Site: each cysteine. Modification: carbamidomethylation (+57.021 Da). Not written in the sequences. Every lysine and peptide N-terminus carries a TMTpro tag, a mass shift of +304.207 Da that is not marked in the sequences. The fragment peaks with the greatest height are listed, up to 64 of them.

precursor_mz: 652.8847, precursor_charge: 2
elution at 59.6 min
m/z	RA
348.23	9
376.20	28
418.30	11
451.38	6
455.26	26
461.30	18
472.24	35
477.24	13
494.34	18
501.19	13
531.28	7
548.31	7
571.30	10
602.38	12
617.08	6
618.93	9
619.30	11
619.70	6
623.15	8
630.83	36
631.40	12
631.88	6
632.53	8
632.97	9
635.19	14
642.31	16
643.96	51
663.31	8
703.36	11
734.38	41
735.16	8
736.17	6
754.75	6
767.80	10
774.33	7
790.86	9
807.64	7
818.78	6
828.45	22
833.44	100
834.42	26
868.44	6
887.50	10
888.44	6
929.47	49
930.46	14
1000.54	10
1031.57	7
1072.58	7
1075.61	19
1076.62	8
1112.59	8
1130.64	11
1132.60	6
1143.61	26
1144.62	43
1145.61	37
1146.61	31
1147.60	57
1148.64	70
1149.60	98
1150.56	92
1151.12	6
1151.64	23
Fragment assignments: a1 at 348.23, b1 at 376.20, y4-NH3 at 455.26, y4 at 472.24, b2 at 477.24, y5 at 571.30, y6 at 642.31, prec-H2O++ at 643.96, b3 at 663.31, b4 at 734.38, y7 at 828.45, b5 at 833.44, b5 M+1 at 834.42, y8 at 929.47, b7 at 1031.57, b8-H2O at 1112.59, b8 at 1130.64
Best hit: ATWAVPTVR 0.99
Chemical formula: C54[13C]7H98N14[15N]2O15; Calculated monoisotopic mass: 1303.7573 Da; Intensity explained: 35%; Bond coverage: 7 of 8; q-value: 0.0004; Neutral mass: 1303.755 Da

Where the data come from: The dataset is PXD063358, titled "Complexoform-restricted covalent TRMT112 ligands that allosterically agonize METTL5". Species of origin: Homo sapiens. The sample: strain: Ramos; material: cells; extract: streptavidin enrichment of probe-labelled proteins (protein-directed ABPP); method: TMT multiplex, MS3, Orbitrap; multiplexed conditions: DMSO or competitors FWG-1A, FWG-1B, FWG-2A, FWG-2B (50 µM, 3 h) followed by alkyne probes FWG-3A, FWG-3B, FWG-4A, FWG-4B (10 µM, 1 h); fraction: 10. Digestion protease: trypsin. For these spectra the fragmentation method was CID. Fragments were measured at unit resolution, so match them within 0.5 m/z.